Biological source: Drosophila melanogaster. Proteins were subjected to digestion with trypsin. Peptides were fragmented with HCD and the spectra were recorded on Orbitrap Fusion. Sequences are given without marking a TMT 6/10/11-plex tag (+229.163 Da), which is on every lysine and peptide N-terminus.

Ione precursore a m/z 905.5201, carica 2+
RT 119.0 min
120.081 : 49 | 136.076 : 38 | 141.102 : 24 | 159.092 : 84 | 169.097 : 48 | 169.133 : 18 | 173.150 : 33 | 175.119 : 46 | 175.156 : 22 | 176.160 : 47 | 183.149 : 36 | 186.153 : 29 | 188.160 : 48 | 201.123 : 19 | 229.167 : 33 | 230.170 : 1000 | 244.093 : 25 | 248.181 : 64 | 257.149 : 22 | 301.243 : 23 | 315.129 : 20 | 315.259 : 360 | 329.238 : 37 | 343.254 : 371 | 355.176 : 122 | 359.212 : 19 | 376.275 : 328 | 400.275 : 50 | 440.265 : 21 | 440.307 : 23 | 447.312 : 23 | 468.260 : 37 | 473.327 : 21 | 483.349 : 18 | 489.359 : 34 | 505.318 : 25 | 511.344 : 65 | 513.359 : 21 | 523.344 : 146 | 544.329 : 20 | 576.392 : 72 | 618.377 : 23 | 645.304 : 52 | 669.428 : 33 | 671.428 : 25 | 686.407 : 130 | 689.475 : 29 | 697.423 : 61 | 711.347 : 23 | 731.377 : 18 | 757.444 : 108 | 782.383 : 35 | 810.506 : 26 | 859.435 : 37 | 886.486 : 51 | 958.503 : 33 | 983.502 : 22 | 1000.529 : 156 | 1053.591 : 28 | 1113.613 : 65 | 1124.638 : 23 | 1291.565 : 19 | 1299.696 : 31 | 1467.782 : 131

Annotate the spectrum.
mz,ion
376.275,y1 +K
523.344,y2 +F
686.407,y3 +Y
757.444,y4 +A
886.486,y5 +E
1000.529,y6 +N
1113.613,y7 +I
1299.696,y8 +W
1467.782,y10 +PA
343.254,b1 +I
440.307,b2 +P
511.344,b3 +A
697.423,b4 +W
810.506,b5 +I
1053.591,b7 +NE
1124.638,b8 +A
983.502,y6-17
315.259,a1
483.349,a3
669.428,a4
141.102,int(PA-28)
169.097,int(PA)
244.093,int(NE)
315.129,int(NEA)
355.176,int(PAW)
468.260,int(PAWI)
711.347,int(PAWINE)
120.081,imm F
136.076,imm Y
159.092,imm W
230.170,intact tag

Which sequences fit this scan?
{"IPAWINEAYFK": "almost certain"}

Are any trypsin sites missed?
Zero missed sites.

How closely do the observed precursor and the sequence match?
The calculated m/z is 905.5188, so the error is +1.4 ppm.

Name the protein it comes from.
Uncharacterized protein, isoform B (Dmel\CG31102, A0A0B4KGX8), residues 16 to 26; the same sequence is also encoded elsewhere (other genes: 1).